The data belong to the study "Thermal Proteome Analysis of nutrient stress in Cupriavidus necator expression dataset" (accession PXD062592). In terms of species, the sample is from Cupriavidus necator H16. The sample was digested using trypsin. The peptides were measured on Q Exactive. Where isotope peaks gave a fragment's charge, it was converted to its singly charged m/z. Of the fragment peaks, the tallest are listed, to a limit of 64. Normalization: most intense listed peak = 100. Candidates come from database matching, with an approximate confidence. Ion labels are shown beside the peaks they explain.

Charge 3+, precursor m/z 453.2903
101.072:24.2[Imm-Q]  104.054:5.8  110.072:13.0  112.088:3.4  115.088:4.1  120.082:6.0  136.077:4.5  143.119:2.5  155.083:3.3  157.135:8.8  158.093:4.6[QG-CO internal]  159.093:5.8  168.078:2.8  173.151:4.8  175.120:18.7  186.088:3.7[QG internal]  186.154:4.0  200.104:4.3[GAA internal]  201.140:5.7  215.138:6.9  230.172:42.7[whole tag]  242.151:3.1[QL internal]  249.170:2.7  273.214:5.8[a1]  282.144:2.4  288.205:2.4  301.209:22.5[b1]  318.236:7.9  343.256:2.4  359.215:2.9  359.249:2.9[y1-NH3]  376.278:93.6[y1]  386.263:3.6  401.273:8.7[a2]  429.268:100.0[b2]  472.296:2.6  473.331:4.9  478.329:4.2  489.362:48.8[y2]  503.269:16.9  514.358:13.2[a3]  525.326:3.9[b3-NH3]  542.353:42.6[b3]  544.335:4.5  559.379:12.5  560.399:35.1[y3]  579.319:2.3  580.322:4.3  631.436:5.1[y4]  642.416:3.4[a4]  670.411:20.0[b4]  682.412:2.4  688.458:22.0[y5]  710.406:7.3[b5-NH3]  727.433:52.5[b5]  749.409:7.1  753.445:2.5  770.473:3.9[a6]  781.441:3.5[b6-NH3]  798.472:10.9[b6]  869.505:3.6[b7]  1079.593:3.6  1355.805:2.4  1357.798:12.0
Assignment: (tmt)-AQLQGAALK(tmt) - 99%
Mass error: -0.3 ppm
Matched intensity: 74%
Backbone bonds with an ion: 8 of 8
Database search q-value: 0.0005
Protein: Large ribosomal subunit protein uL6 (rplF, Q0K634)
Residues: 96-104
Order not fixed by the main ion series: none